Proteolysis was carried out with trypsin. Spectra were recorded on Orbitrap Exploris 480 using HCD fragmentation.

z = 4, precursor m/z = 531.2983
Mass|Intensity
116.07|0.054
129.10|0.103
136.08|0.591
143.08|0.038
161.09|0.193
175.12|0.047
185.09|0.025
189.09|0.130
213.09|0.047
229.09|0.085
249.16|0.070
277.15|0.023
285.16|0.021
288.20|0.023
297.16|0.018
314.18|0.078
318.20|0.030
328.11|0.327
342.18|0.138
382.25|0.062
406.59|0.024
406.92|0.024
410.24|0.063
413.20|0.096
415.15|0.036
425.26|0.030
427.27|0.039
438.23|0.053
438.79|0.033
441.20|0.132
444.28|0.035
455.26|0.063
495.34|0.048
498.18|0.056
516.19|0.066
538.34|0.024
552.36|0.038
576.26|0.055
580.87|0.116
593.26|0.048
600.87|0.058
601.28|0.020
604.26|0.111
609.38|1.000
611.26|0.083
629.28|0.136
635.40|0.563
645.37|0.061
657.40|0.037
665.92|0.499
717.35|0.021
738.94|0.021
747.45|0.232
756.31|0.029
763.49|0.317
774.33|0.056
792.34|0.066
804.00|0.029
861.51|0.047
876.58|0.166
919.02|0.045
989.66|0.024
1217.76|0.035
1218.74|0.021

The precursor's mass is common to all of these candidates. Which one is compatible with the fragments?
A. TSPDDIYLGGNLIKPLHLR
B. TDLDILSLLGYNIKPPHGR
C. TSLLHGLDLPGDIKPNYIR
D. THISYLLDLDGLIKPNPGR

Choose A, TSPDDIYLGGNLIKPLHLR.

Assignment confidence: almost certain
Assignments: 609.38 (y11(2+)); 136.08 (Imm-Y); 635.40 (y5); 665.92 (y12(2+)); 328.11 (PDD internal); 763.49 (y6); 747.45 (y13(2+)); 161.09 (a2); 876.58 (y7); 342.18 (LGGN internal); 629.28 (b6); 441.20 (PDDI internal); 189.09 (b2); 580.87 (y10(2+)); 604.26 (PDDIY internal); 229.09 (GGN internal); 611.26 (b6-18); 249.16 (IY-28 internal); 516.19 (b5); 792.34 (b7); 382.25 (y6(2+)); 645.37 (y17(3+)); 600.87 (y11-17(2+)); 774.33 (b7-18); 498.18 (b5-18); 495.34 (y8(2+)); 175.12 (y1); 213.09 (PD internal); 861.51 (y15(2+)); 919.02 (y16(2+)); 552.36 (y9(2+)); 657.40 (y12-17(2+)); 415.15 (SPDD internal); 444.28 (y12(3+)); 438.79 (y7(2+)); 425.26 (y3); 318.20 (y5(2+)); 804.00 (y14(2+)); 185.09 (SP internal); 406.92 (y11(3+) M+1); 406.59 (y11(3+)); 989.66 (y8); 538.34 (y4); 277.15 (IY internal); 288.20 (y2); 738.94 (y13-17(2+)); 285.16 (GNL internal); 717.35 (PDDIYL internal)